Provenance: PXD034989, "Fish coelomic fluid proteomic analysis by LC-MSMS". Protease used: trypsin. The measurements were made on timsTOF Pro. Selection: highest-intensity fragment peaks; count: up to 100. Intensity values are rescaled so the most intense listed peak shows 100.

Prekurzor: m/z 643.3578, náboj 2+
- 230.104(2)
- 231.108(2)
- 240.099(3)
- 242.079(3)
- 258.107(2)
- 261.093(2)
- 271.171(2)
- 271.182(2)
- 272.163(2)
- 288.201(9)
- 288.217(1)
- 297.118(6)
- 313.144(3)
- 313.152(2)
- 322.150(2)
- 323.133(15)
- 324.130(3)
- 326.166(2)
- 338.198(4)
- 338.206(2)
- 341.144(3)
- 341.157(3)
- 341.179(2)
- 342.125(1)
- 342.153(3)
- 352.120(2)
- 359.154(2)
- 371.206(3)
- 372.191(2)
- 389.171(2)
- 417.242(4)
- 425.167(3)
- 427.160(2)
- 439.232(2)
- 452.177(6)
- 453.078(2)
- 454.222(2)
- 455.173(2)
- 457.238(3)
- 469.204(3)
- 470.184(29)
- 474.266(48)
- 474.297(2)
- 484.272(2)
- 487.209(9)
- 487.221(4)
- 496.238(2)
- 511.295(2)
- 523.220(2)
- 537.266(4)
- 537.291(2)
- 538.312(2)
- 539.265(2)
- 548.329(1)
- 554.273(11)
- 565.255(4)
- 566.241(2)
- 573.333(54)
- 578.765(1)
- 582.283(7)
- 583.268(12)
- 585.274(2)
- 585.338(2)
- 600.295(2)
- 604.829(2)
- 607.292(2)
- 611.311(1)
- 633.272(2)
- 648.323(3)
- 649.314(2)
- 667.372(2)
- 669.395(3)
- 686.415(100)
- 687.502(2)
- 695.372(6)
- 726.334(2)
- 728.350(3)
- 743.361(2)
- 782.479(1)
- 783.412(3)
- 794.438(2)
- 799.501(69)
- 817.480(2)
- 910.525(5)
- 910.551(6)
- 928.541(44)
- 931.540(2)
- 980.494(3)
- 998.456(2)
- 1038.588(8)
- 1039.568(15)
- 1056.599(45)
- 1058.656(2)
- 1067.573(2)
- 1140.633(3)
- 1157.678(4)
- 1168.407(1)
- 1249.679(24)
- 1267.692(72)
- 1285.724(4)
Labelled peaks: {"internal QE-H2O": 240.099, "internal QE": 258.107, "y2-NH3": 271.171, "y2": 288.201, "b3-NH3": 341.144, "internal TQE": 359.154, "y3": 417.242, "y4-NH3": 457.238, "b4-H2O": 469.204, "b4-NH3": 470.184, "y4": 474.266, "internal QEIL": 484.272, "b4": 487.209, "y5": 573.333, "b5-H2O": 582.283, "b5-NH3": 583.268, "b5": 600.295, "y6-NH3": 669.395, "y6": 686.415, "b6-H2O": 695.372, "y7-NH3": 782.479, "b7-H2O": 794.438, "y7": 799.501, "y8-H2O": 910.525, "y8": 928.541, "b9-H2O": 980.494, "y9-H2O": 1038.588, "y9-NH3": 1039.568, "y9": 1056.599}
Assignment: QTQEILVGELR, almost certain, 99%
Mods: none; Molecular formula: C55H96N16O19; Calculated monoisotopic mass: 1284.7038 Da; Mass error: -2.1 ppm; Explained intensity: 64%; Backbone bonds with an ion: 8 of 10; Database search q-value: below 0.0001; Residues the ladder does not order: Q1-T2, L10-R11